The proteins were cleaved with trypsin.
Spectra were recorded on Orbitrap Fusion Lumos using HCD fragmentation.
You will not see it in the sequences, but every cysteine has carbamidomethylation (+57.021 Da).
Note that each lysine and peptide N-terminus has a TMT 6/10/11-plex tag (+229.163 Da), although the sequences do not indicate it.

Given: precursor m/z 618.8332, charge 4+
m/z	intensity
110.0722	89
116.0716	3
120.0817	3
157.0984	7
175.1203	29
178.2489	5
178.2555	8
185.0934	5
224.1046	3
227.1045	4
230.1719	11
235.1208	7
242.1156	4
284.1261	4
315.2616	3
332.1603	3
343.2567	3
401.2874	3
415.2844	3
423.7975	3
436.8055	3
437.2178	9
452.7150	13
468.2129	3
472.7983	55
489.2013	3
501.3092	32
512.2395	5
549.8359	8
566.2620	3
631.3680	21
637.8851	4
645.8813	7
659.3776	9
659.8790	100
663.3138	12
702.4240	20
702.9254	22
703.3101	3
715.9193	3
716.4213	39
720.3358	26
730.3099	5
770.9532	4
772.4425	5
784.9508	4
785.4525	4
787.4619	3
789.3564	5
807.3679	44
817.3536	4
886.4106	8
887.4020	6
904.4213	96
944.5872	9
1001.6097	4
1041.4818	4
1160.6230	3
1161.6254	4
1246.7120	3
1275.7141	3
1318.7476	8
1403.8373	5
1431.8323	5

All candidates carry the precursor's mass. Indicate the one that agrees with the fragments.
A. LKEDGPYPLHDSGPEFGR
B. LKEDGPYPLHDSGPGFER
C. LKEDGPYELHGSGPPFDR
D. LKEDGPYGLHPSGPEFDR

Best fit: D

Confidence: almost certain
Peak assignments:
659.8790 b8^2
904.4213 y8
110.0722 imm. H
472.7983 b4^2
807.3679 y7
716.4213 b9^2
501.3092 b5^2
175.1203 y1
720.3358 y6
631.3680 b7^2
452.7150 y8^2
663.3138 y5
230.1719 intact tag
437.2178 y3
944.5872 b4
1318.7476 b8
886.4106 y8-H2O
549.8359 b6^2
235.1208 internal-HP
157.0984 internal-PS-CO
887.4020 y8-NH3
1431.8323 b9
789.3564 y7-H2O
185.0934 internal-PS
1403.8373 a9
512.2395 y9-H2O^2
227.1045 internal-PE
1001.6097 b5
785.4525 b10^2 iso1
1041.4818 y9
242.1156 internal-PSG
284.1261 internal-GPE
784.9508 b10^2
120.0817 imm. F
566.2620 y4
343.2567 b1
224.1046 internal-PSG-H2O
468.2129 internal-PSGPE
415.2844 b3^2
703.3101 y6-NH3
332.1603 y5^2
315.2616 a1
489.2013 internal-PEFD